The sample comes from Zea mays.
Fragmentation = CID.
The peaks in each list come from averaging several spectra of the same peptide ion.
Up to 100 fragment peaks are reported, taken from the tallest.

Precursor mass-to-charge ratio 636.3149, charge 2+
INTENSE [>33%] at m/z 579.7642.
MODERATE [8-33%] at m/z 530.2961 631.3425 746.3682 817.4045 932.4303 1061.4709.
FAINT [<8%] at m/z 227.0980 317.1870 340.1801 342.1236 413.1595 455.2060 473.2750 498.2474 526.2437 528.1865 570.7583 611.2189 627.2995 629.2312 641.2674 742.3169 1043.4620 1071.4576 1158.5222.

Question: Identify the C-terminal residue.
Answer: Residue: arginine (R).

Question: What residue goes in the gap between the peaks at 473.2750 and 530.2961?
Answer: The step is 57.0211; glycine (G) has residue mass 57.0215 and matches it.

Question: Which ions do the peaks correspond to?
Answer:
317.19: y3
473.28: y5
530.30: y6
631.34: y7
746.37: y8
817.40: y9
932.43: y10
1061.47: y11
1158.52: y12
579.76: y12++
340.18: b3
455.21: b4
526.24: b5
641.27: b6
742.32: b7
1043.46: y11-H2O
570.76: y12-H2O++
498.25: a5
627.30: prec-H2O++
227.10: internal-PE
342.12: internal-PED
413.16: internal-PEDA
528.19: internal-PEDAD
629.23: internal-PEDADT

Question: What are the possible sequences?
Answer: LPEDADTGGVAAR - 99%

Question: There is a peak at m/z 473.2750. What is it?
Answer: Ion: y5. m/z: 473.2750. Corresponds to the last 5 residues (GVAAR), charge 1+.

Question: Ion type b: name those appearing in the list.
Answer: b3, b4, b5, b6 and b7.

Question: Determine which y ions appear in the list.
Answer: y3, y5, y6, y7, y8, y9, y10, y11 and y12.